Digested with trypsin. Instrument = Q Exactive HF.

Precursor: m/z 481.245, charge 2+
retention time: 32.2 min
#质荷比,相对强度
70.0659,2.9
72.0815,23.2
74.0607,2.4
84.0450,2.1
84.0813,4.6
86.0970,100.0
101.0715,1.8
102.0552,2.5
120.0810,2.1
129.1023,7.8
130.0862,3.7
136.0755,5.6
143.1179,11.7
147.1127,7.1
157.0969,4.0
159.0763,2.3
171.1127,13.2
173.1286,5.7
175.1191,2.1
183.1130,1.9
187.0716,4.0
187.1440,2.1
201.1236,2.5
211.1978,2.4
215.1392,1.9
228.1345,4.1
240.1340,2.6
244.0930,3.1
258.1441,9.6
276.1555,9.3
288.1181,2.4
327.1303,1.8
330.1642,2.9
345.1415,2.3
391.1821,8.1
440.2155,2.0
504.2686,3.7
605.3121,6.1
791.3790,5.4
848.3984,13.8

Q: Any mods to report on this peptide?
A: No.

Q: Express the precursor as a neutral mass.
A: 960.475 Da [(m/z − 1.00728) × 2].

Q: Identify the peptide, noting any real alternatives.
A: LGGETLDEK 99%

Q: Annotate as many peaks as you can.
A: imm(T) at 74.0607, imm(E-H2O) at 84.0450, imm(K-NH3) at 84.0813, imm(L/I) at 86.0970, imm(E) at 102.0552, y1-H2O at 129.1023, y1-NH3 at 130.0862, a2 at 143.1179, y1 at 147.1127, internal-GE-CO at 159.0763, b2 at 171.1127, internal-GE at 187.0716, internal-TL-CO at 187.1440, internal-TL at 215.1392, b3 at 228.1345, internal-GGE at 244.0930, y2-H2O at 258.1441, y2 at 276.1555, internal-GET at 288.1181, internal-TLD at 330.1642, internal-GGET at 345.1415, y3 at 391.1821, b5-H2O at 440.2155, y4 at 504.2686, y5 at 605.3121, y7 at 791.3790, y8 at 848.3984

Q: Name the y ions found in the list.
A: y1, y2, y3, y4, y5, y7 and y8.

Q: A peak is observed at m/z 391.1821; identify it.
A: m/z 391.1821 is due to y3, that is, the last 3 residues (DEK), charge 1+.

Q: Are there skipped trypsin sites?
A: None were missed.